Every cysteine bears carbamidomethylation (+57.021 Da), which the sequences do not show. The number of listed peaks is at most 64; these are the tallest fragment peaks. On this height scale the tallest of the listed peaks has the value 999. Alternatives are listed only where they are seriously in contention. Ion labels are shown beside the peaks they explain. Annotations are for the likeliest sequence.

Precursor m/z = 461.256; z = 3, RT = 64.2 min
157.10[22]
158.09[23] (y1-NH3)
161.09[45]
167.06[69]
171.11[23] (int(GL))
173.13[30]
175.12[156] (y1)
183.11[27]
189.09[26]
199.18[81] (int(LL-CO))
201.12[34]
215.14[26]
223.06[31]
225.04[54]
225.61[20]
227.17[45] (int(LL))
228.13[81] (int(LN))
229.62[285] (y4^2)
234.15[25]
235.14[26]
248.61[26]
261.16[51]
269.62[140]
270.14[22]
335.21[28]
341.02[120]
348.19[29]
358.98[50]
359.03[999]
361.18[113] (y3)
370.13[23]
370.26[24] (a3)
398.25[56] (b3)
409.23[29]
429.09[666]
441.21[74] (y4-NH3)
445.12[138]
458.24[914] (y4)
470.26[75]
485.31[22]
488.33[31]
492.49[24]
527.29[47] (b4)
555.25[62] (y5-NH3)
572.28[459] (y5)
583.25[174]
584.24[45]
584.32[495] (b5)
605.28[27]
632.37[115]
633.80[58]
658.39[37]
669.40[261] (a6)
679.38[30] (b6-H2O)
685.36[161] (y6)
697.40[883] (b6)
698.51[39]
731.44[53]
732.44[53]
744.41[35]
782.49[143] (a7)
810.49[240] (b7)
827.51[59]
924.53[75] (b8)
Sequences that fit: {"RQIEGLLNPGER": "99%"}
Molecular formula: C58H100N20O19; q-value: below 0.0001; Protein: Orotate phosphoribosyltransferase (pyrE, O67742); Protein's organism: Aquifex aeolicus; Neutral mass: 1380.746 Da; Residues the ladder does not order: R1-I3, G10-E11

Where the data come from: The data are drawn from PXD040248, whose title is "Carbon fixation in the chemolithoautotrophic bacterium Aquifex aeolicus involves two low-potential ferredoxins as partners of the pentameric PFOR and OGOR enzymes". The analysed material came from Aquifex aeolicus. Conditions of this sample: strain: VF5; material: cells; medium: SME mineral medium with H2/CO2 and thiosulfate; time: late exponential phase; extract: soluble fraction. Digestion was done with trypsin. MS2 spectra: HCD, acquired on Q Exactive.